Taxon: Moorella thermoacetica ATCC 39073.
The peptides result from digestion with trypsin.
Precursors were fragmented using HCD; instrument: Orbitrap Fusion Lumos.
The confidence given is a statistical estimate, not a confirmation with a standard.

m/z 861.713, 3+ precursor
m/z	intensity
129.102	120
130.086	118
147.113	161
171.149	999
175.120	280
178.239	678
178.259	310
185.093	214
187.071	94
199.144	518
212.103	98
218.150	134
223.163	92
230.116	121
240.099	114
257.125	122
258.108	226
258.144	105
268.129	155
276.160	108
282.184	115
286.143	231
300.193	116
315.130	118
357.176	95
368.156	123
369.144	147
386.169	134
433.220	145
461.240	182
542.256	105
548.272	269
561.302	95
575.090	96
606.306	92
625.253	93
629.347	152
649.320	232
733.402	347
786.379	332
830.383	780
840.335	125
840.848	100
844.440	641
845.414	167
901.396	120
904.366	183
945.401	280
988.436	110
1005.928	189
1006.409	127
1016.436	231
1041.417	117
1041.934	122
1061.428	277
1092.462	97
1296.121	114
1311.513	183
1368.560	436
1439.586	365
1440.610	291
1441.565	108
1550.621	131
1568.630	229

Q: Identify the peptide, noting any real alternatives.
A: VVTTTAGEQQEAGSYC[Carbamidomethyl]DHTSGQEK
Confidence: 99%

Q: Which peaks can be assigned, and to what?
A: 171.149 is a2, 199.144 is b2, 1368.560 is y12, 1439.586 is y13, 786.379 is y7, 1061.428 is y9, 548.272 is y5, 649.320 is y6, 1568.630 is y14, 258.108 is int EQ, 1005.928 is y18^2, 904.366 is y16-17^2, 1311.513 is y11, 461.240 is y4, 147.113 is y1, 386.169 is int EQQ, 1550.621 is y14-18, 840.335 is y15-17^2, 368.156 is int EQQ-18, 257.125 is int QQ, 230.116 is int TAG, 129.102 is y1-18, 901.396 is y8, 130.086 is y1-17, 315.130 is int GEQ, 1041.417 is y19^2, 300.193 is b3, 282.184 is b3-18, 240.099 is int EQ-18, 276.160 is y2, 258.144 is y2-18, 212.103 is int TAG-18, 187.071 is int GE